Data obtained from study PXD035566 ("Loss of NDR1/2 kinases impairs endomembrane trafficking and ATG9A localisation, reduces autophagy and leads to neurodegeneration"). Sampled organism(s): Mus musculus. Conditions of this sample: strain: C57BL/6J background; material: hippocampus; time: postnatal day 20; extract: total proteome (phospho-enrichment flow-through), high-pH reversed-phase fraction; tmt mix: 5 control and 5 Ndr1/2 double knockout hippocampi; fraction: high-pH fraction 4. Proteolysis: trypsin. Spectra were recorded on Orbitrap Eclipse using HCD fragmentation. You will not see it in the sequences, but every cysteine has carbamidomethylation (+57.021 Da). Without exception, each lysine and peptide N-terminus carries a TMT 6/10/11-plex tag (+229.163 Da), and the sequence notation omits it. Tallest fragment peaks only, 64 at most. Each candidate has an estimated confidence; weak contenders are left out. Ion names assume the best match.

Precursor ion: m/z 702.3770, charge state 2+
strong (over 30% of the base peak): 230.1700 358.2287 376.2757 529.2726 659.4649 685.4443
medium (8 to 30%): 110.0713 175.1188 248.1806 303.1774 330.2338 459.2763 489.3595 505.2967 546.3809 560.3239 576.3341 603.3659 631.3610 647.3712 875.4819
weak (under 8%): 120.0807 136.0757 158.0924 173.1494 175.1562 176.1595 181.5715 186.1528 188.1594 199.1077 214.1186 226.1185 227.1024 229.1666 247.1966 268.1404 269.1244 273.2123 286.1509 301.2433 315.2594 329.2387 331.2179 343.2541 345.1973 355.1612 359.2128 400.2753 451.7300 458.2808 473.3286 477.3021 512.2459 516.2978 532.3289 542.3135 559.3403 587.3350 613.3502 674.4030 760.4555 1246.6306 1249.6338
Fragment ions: [(175.1188, "y1 +R"), (303.1774, "y2 +Q"), (529.2726, "y4 +PE"), (358.2287, "b1 +Q"), (505.2967, "b2 +F"), (576.3341, "b3 +A"), (647.3712, "b4 +A"), (760.4555, "b5 +L"), (875.4819, "b6 +D"), (158.0924, "y1-NH3"), (286.1509, "y2-NH3"), (512.2459, "y4-NH3"), (330.2338, "a1"), (477.3021, "a2"), (355.1612, "int(PEQ)"), (120.0807, "imm. F"), (230.1700, "cleaved tag")]
Top hit: QFAALDPEQR
Probability: 0.99
PTMs: only the fixed ones | Formula: C59[13C]4H99N16[15N]O19 | Precursor mass error: -0.9 ppm | Intensity explained: 43% | Species: Mus musculus | Measured neutral mass: 1402.739 Da | Order not shown by the fragments: P7-E8